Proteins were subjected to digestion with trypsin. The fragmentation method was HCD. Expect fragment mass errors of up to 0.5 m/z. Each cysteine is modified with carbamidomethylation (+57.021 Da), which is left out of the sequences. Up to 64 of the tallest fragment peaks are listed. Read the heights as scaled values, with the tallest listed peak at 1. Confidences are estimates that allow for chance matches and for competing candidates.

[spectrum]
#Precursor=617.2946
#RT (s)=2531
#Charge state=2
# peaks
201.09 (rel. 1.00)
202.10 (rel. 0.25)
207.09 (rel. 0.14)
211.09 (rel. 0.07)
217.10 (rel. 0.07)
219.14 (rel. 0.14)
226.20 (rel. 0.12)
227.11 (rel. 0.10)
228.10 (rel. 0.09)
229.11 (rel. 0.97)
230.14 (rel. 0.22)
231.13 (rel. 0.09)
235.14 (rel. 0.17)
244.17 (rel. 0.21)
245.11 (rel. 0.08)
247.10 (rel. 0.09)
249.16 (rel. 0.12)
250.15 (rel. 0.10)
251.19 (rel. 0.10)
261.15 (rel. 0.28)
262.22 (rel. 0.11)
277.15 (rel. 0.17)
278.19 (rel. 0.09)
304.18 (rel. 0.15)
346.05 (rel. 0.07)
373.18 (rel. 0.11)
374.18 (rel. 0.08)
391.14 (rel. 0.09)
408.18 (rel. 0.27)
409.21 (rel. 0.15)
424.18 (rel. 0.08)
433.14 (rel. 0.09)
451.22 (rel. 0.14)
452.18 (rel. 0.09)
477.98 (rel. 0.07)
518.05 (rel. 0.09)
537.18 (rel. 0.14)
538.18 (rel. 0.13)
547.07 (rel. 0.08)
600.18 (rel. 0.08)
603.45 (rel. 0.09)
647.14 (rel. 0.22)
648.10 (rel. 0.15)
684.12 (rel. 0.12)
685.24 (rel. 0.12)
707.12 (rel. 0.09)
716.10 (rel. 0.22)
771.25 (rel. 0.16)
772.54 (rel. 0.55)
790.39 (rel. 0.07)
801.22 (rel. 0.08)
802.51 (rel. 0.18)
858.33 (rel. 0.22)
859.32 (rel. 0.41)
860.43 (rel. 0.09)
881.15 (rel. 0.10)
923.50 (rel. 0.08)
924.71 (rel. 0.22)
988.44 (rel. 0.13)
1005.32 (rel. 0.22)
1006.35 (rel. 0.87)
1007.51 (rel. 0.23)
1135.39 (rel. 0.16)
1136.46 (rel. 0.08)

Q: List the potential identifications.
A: VEFSSFEFNK
Match probability: 0.99
Competing matches: none found

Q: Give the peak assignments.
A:
a2 201.09
b2-H2O 211.09
b2 229.11
y2 261.15
y3-NH3 391.14
y3 408.18
y4 537.18
y6 771.25
y7 858.33
y8-NH3 988.44
y8 1005.32

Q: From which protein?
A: Sporulation protein YdcC (ydcC, P96619), residues 190 to 199.

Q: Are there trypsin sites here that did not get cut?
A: Zero.

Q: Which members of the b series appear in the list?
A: b2.

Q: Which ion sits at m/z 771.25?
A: mz=771.25; ion=y6; description=the last 6 residues (SFEFNK), charge 1+